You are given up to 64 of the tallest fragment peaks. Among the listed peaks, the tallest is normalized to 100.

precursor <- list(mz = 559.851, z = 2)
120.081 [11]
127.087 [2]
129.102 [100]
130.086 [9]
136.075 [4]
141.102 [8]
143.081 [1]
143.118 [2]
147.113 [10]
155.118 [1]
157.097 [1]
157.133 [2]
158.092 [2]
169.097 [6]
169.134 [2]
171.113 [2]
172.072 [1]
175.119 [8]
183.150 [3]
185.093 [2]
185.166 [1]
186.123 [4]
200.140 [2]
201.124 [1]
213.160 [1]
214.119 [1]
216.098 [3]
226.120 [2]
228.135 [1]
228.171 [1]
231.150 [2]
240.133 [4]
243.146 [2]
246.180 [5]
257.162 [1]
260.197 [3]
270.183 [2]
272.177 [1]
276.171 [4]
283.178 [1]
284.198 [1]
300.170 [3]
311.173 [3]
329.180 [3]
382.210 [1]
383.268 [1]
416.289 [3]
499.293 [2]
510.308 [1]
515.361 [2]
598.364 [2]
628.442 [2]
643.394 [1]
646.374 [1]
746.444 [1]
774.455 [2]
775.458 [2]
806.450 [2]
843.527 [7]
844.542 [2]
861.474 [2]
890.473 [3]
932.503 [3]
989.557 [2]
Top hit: FKSQIVAVVK
Chance of being right: 99%
Other possibilities: -
Calculated monoisotopic mass: 1117.6859 Da; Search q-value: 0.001
Peaks accounted for:
147.11  y1
246.18  y2
416.29  y4
515.36  y5
628.44  y6
843.53  y8
276.17  b2
774.46  b7
129.10  y1-H2O
130.09  y1-NH3
228.17  y2-H2O
120.08  imm F

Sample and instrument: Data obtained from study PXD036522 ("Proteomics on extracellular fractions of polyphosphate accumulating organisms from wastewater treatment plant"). Protease used: trypsin. Which instrument and fragmentation? Q Exactive and HCD.